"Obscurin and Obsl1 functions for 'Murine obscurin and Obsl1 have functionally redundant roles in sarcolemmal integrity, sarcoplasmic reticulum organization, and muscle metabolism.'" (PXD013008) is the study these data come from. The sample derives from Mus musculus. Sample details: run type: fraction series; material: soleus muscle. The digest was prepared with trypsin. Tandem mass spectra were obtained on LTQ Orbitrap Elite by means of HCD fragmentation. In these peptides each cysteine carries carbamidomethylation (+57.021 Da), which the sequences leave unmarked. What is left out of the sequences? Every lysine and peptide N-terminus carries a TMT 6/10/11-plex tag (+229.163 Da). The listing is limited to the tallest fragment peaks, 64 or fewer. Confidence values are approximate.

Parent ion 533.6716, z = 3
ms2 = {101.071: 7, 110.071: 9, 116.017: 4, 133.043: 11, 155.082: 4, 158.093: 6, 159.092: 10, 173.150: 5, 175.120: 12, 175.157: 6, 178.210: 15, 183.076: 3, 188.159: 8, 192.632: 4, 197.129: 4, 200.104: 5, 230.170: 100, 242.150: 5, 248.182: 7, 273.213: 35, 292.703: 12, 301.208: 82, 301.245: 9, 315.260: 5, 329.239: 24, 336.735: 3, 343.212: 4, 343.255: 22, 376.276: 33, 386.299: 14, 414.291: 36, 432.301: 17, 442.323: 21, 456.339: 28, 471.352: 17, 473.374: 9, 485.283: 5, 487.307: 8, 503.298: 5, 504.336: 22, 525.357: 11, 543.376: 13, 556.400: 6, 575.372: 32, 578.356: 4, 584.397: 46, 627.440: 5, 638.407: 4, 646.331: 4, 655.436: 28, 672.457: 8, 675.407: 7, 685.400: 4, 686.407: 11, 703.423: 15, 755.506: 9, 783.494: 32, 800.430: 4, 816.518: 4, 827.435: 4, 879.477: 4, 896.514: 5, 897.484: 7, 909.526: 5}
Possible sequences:
* LLQAQLQAQK	firm
Error: +0.5 ppm
Intensity explained: 43%
Cleavages seen: 8 of 9
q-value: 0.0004
Taxon: Mus musculus
Measured neutral mass: 1597.993 Da
Ion assignments: 101.071 immonium Q, 230.170 intact tag, 315.260 a1, 343.255 b1, 376.276 y1, 456.339 b2, 487.307 y2-NH3, 504.336 y2, 556.400 a3, 575.372 y3, 584.397 b3, 627.440 a4, 638.407 b4-NH3, 655.436 b4, 686.407 y4-NH3, 783.494 b5, 816.518 y5